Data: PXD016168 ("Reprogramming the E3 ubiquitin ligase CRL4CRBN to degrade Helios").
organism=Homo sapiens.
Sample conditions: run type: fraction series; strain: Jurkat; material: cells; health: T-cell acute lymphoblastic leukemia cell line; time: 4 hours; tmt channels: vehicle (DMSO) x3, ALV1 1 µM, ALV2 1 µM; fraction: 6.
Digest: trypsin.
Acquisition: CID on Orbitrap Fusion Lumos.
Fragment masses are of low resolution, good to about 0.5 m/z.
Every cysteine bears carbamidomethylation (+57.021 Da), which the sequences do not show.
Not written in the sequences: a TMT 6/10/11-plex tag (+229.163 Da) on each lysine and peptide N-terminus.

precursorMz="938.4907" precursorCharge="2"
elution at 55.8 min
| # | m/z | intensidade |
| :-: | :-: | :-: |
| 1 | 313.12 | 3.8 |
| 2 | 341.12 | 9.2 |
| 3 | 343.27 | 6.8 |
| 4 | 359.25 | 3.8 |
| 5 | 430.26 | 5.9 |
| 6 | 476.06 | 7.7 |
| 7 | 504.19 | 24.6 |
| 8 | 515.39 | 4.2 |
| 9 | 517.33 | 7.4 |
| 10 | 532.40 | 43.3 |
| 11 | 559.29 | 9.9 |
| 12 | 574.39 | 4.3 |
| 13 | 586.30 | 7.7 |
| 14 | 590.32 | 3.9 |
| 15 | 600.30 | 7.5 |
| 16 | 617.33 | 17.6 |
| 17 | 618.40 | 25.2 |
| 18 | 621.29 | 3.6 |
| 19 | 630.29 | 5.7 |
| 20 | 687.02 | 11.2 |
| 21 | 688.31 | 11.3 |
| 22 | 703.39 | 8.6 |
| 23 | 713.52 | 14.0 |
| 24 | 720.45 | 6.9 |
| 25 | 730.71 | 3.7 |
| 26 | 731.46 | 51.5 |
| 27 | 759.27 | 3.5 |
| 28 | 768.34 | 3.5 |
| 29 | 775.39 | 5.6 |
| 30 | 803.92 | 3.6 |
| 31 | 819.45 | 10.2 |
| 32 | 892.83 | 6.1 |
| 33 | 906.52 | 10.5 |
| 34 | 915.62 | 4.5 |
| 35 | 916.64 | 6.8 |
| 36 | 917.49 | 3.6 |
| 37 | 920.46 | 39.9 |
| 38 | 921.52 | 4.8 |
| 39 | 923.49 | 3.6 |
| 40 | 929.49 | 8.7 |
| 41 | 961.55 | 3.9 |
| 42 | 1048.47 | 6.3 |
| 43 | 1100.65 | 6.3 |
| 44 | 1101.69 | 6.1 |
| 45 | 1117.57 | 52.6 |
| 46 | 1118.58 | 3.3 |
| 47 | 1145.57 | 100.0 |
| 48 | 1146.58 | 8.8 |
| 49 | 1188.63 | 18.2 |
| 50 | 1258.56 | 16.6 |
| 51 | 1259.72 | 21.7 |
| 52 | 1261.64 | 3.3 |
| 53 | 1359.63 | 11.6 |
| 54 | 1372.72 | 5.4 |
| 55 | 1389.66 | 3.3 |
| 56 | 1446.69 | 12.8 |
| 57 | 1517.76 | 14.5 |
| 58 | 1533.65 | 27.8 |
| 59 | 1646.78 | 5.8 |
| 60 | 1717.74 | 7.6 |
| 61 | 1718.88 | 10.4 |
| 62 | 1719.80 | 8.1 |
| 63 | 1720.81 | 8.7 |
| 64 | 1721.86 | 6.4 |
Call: LSSTLPSSVCQQPSR
Confidence: 99%
Modified residues: only the fixed ones
Formula: C75[13C]4H135N22[15N]O27S
Calculated mass: 1874.9723 Da
Intensity explained: 47%
Bond coverage: 11 of 14
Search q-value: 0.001
Protein: Centrosomal protein of 152 kDa (CEP152, O94986)
Residues: 1674-1688
Protein's organism: Homo sapiens
Neutral mass: 1874.967 Da
Order taken from the database: S8-V9, P13-R15
Ion assignments: 341.12 [y3-H2O], 343.27 [b1], 359.25 [y3], 430.26 [b2], 517.33 [b3], 590.32 [a4], 600.30 [b4-H2O], 618.40 [b4], 703.39 [a5], 713.52 [b5-H2O], 731.46 [b5], 775.39 [y6], 915.62 [b7], 929.49 [precursor-H2O^2], 961.55 [y8], 1048.47 [y9], 1145.57 [y10], 1146.58 [y10+i], 1258.56 [y11], 1261.64 [b10], 1359.63 [y12], 1372.72 [b11-NH3], 1389.66 [b11], 1446.69 [y13], 1517.76 [b12], 1533.65 [y14]